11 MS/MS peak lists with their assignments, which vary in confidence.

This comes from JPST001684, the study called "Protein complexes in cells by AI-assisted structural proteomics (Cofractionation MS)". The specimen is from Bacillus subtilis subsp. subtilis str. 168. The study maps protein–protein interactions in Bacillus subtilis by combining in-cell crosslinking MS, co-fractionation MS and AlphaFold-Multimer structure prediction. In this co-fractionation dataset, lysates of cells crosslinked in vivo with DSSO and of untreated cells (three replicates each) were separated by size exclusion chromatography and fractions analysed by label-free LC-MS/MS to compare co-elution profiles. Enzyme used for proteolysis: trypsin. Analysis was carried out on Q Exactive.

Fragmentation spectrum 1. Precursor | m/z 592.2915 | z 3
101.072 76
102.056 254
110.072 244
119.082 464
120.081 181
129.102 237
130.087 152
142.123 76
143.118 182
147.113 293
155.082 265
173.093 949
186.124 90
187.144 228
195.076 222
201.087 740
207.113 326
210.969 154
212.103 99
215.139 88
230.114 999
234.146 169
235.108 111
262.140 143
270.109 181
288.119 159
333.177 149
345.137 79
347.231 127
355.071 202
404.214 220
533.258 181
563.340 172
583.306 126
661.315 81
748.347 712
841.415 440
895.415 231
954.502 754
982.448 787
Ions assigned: 147.11 y1, 102.06 imm E, 110.07 imm H, 129.10 y1-H2O, 187.14 a2, 404.21 y3, 120.08 imm F, 533.26 y4, 130.09 y1-NH3, 215.14 b2, 101.07 imm Q
Suggested sequence: LTQAFHGSAITDEE[+14.0157]NK - 35%

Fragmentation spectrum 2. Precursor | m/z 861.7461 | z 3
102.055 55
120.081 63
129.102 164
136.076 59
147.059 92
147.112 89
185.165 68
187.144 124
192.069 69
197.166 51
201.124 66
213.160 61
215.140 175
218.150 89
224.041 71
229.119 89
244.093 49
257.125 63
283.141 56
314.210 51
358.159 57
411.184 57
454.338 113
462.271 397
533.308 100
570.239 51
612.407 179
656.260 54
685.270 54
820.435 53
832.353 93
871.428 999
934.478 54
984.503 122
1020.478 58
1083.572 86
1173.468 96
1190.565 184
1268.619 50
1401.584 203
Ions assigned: 871.43 y8, 1401.58 b12, 984.50 y9, 1173.47 b10, 832.35 b7, 1083.57 y10, 185.17 a2, 213.16 b2, 358.16 int(DEI), 283.14 int(PAN), 102.06 imm E, 570.24 int(PDEID)
Suggested sequence: IVDTNC[+71.0371]DPDEIDVVIPANDDAIR - 90%

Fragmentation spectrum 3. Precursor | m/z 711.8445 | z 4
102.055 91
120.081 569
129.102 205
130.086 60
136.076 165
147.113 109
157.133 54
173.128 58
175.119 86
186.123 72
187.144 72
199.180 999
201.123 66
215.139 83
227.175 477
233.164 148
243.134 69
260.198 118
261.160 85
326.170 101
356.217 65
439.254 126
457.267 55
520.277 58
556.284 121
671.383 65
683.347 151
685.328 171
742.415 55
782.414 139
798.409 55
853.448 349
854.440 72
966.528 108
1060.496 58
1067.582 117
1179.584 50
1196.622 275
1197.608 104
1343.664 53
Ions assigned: 120.08 imm F, 685.33 y5, 136.08 imm Y, 556.28 y4, 326.17 b6-H2O^2, 102.06 a1, 175.12 y1, 1060.50 y8, 798.41 y6
Suggested sequence: EAGKPWKEADADTAEAIDFLEFYAR isolated at M+1 - 60%

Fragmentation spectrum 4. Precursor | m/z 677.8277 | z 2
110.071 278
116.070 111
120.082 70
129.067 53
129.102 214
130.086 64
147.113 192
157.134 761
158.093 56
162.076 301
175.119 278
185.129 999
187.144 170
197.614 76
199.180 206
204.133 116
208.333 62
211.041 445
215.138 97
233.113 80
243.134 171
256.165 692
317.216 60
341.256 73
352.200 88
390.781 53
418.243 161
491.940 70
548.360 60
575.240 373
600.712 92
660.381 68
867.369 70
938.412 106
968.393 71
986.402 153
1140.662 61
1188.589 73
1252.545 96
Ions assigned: 185.13 b2, 157.13 a2, 256.17 b3, 162.08 y1, 110.07 imm H, 243.13 int(IE), 986.40 y9, 215.14 int(IE-CO), 233.11 y2, 968.39 y9-H2O
Suggested sequence: LAAIETEDHAAAE[+14.0157] - 40%

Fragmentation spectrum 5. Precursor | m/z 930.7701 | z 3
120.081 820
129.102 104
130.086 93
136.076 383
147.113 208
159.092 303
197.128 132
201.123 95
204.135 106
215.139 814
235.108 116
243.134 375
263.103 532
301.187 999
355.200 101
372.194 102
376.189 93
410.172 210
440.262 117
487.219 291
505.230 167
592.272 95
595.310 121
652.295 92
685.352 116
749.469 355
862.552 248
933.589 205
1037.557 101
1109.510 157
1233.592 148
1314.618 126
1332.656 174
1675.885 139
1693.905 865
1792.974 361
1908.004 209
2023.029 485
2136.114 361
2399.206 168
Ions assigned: 120.08 imm F, 136.08 imm Y, 159.09 imm W, 147.11 y1, 1332.66 b11, 1109.51 y10, 1233.59 b10, 204.14 y2, 129.10 y1-H2O, 201.12 a2, 592.27 y5, 130.09 y1-NH3
Suggested sequence: DLENFRVPFDVWYSETSLYQN[-17.0265]GK - 30%; or DLENFRVPFDVWYSETSLYQ[-17.0265]NGK - 10%

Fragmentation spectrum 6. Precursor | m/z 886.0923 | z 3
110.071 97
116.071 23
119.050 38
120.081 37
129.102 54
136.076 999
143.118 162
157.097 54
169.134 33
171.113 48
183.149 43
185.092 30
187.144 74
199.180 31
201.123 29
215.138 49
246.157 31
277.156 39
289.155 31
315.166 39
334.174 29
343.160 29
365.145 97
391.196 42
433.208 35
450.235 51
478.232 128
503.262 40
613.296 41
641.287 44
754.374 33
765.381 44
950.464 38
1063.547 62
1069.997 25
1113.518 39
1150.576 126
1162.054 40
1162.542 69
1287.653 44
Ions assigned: 136.08 imm Y, 143.12 a2, 1150.58 y10, 365.15 int(NYS), 110.07 imm H, 1063.55 y9, 157.10 int(PS-CO), 171.11 b2, 765.38 y6, 1287.65 y11, 391.20 int(QYV), 503.26 y4, 1162.05 y21^2, 1113.52 y20^2, 950.46 y8, 185.09 int(PS), 201.12 int(SL), 343.16 int(PSSA), 334.17 b3, 1070.00 y19^2
Suggested sequence: GIYPSSANYSTDLHSLGQYVQE[+14.0157]GR - 25%; or GIYPSSANYSTDLHSLGQYVQEGR[+14.0157] - 15%

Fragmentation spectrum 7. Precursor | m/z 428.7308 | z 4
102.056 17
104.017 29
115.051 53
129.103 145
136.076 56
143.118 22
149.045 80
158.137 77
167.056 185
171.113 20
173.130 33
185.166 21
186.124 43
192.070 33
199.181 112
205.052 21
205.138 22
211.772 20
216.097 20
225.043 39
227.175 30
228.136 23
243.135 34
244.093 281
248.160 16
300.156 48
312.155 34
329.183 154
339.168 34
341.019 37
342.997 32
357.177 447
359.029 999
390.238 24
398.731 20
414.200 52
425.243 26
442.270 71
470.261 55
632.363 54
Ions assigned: no assignments
Suggested sequence: no confident match

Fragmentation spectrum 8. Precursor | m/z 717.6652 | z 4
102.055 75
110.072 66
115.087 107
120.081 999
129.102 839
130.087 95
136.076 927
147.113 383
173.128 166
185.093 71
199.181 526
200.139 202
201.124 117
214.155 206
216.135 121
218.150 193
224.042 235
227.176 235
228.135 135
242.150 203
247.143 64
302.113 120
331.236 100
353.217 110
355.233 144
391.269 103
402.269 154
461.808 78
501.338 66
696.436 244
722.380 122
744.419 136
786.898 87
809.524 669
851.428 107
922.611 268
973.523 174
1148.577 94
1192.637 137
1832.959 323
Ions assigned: 120.08 imm F, 129.10 y1-H2O, 809.52 b8, 199.18 int(LI-CO), 147.11 y1, 1832.96 y18, 922.61 b9, 696.44 b7, 227.18 int(LI), 242.15 int(AVA), 200.14 y2-H2O, 218.15 y2, 973.52 y19^2, 402.27 y4, 355.23 int(AVAL), 744.42 y8, 216.14 b2, 201.12 y2-NH3, 353.22 int(PAAL), 331.24 y3, 130.09 y1-NH3, 461.81 b9^2, 102.06 imm E, 501.34 y5
Suggested sequence: SKKPAALIILDGFGLRNETVGN[+0.9840]AVALAK - 80%

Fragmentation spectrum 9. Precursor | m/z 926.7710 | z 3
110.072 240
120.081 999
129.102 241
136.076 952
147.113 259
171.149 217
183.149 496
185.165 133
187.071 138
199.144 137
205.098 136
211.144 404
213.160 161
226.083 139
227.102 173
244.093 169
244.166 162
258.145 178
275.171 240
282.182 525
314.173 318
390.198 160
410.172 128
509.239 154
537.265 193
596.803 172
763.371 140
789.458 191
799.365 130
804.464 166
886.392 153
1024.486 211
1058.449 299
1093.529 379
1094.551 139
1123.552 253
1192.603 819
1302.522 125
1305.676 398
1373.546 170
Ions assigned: 120.08 imm F, 1192.60 b10, 1305.68 b11, 1093.53 b9, 1058.45 y9, 147.11 y1, 129.10 y1-H2O, 275.17 y2, 537.27 y4, 258.15 y2-NH3, 596.80 b10^2, 1373.55 y12, 244.09 int(DQ), 213.16 int(VI), 390.20 y3, 886.39 y7, 187.07 int(AD), 205.10 b2, 185.17 int(VI-CO), 799.37 y6, 410.17 int(FDF), 1302.52 y11
Suggested sequence: FGVFEDRLEVIVADEGDSFDFDQK isolated at M+1 - 99%

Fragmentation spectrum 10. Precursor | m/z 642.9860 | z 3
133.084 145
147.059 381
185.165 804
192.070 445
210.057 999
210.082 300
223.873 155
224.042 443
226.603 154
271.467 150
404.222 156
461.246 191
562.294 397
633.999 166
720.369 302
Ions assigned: 185.17 a2, 562.29 y5, 720.37 y7, 461.25 y4, 404.22 y3
Suggested sequence: VLGQLHGGPSSC[+71.0371]SATGTNR[+14.0157] - 35%

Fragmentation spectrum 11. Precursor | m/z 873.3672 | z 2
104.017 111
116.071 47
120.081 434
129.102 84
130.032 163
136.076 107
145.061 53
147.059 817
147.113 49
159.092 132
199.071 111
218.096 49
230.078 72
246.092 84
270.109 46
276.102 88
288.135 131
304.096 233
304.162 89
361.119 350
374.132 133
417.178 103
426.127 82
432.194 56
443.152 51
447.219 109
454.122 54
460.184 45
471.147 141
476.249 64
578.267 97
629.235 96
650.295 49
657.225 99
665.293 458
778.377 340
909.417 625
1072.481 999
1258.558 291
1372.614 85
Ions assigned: 1072.48 y8, 909.42 y7, 665.29 y5, 778.38 y6, 1258.56 y9, 471.15 b5-NH3, 374.13 b4, 159.09 imm W, 447.22 y3, 136.08 imm Y, 657.23 b6-NH3, 578.27 y4, 304.16 y2, 1372.61 y10, 230.08 int(ND), 145.06 b2
Suggested sequence: SGNDNWYMLSME[+14.0157]ER - 85%; or SGNDNWYMLSMEE[+14.0157]R - 5%